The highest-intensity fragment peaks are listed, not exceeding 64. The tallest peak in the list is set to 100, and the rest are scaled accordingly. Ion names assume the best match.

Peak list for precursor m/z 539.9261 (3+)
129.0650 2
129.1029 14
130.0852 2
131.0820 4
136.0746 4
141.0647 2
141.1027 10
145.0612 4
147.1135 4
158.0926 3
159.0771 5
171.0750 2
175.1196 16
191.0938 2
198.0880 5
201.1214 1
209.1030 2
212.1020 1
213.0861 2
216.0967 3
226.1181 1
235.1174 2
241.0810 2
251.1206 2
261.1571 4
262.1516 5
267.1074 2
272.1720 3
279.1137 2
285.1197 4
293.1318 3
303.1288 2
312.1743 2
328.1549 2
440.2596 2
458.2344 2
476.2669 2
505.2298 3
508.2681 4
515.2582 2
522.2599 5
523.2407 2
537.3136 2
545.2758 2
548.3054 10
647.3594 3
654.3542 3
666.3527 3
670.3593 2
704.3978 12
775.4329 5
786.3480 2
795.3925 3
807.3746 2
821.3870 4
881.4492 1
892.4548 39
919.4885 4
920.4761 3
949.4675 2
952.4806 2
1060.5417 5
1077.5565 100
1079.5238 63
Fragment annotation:
mz,ion
145.0612,b2
158.0926,y1-NH3
175.1196,y1
198.0880,b3-H2O
216.0967,b3
440.2596,y4
537.3136,y5
545.2758,y11++
881.4492,y9
952.4806,y10
Best hit: SGATDPHAAGESPPPAR
P(correct): 90%
Modifications: none | Formula: C67H104N22O25 | Monoisotopic mass: 1616.7543 Da | Explained intensity: 9% | Bonds covered: 8 of 16 | Protein: Ribonuclease P protein component (rnpA, A0ABY3Z7G3) | Residues: 35-51 | Observed mass: 1616.756 Da

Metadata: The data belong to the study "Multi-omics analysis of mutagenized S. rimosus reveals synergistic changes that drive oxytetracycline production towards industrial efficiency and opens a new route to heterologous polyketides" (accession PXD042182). The sample is from Streptomyces rimosus subsp. rimosus. Recorded for this sample: material: cells. Proteolytic enzyme: trypsin. The spectra were recorded on Q Exactive HF. Fragments with a clear isotope pattern were recalculated as singly charged ions.